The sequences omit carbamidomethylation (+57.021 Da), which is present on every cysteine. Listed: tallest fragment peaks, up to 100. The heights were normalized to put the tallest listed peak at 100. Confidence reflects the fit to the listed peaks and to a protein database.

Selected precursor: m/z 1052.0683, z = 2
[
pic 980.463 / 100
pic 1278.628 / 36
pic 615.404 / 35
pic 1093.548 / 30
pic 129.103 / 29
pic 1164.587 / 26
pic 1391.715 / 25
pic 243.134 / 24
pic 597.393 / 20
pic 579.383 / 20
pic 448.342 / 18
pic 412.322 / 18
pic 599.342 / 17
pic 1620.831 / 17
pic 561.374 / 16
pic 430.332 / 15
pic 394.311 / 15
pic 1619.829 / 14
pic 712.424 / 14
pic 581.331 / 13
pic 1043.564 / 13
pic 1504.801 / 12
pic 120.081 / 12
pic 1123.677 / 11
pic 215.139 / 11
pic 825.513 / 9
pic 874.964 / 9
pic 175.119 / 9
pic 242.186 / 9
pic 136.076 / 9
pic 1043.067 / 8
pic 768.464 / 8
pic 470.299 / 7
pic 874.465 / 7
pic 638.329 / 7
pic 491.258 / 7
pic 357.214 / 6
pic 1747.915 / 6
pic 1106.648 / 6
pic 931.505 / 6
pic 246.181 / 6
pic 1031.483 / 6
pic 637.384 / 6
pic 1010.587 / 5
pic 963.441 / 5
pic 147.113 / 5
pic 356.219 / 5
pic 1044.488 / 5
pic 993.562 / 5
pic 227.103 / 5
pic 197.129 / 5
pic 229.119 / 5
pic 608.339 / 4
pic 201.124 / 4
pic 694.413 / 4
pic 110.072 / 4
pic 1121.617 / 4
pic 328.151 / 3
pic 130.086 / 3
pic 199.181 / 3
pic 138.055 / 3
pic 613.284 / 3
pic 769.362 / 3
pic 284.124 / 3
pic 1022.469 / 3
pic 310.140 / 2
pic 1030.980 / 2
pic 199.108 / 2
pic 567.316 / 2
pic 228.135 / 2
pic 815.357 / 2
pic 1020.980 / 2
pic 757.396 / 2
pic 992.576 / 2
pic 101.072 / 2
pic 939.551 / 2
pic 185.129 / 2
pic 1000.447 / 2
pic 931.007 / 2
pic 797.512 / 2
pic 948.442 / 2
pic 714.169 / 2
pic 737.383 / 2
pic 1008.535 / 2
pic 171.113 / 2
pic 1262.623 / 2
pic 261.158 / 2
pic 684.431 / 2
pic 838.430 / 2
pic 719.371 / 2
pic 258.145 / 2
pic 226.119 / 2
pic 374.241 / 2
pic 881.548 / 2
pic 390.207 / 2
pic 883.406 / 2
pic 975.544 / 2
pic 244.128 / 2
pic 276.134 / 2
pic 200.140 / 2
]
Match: ELIKDLLNALPNMFTNTR
Confidence: 99%
Modified residues: none | Monoisotopic mass: 2102.1194 Da | Precursor error: +1.3 ppm | Bond coverage: 15 of 17 | Protein: Protein transport protein Sec24B (SEC24B, O95487) | Position in protein: 767-784 | Protein's organism: Homo sapiens | Precursor neutral mass: 2102.122 Da | Residues the ladder does not order: E1-L2, N16-T17
Interpreted peaks:
| m/z | ion |
|---|---|
| 120.08 | imm. F |
| 175.12 | y1 |
| 185.13 | internal-AL |
| 200.14 | internal-LN-CO |
| 201.12 | internal-DL-CO |
| 215.14 | a2 |
| 228.14 | internal-LN |
| 229.12 | internal-DL |
| 242.19 | internal-IK |
| 243.13 | b2 |
| 244.13 | internal-KD |
| 356.22 | b3 |
| 357.21 | internal-IKD |
| 390.21 | y3 |
| 470.30 | internal-LIKD |
| 491.26 | y4 |
| 581.33 | b5-H2O |
| 599.34 | b5 |
| 638.33 | y5 |
| 684.43 | a6 |
| 694.41 | b6-H2O |
| 712.42 | b6 |
| 769.36 | y6 |
| 797.51 | a7 |
| 825.51 | b7 |
| 874.47 | y15 2+ |
| 874.96 | y15 2+ M+1 |
| 883.41 | y7 |
| 931.01 | y16 2+ |
| 939.55 | b8 |
| 963.44 | y8-NH3 |
| 980.46 | y8 |
| 992.58 | b9-H2O |
| 993.56 | b9-NH3 |
| 1010.59 | b9 |
| 1043.07 | p-H2O 2+ |
| 1043.56 | p-NH3 2+ |
| 1093.55 | y9 |
| 1106.65 | b10-NH3 |
| 1123.68 | b10 |
| 1164.59 | y10 |
| 1278.63 | y11 |
| 1391.72 | y12 |
| 1504.80 | y13 |
| 1619.83 | y14 |
| 1620.83 | y14 M+1 |
| 1747.92 | y15 |

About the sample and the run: Species of origin: Homo sapiens. Peptides were produced with trypsin as the protease. Fragmentation type: HCD.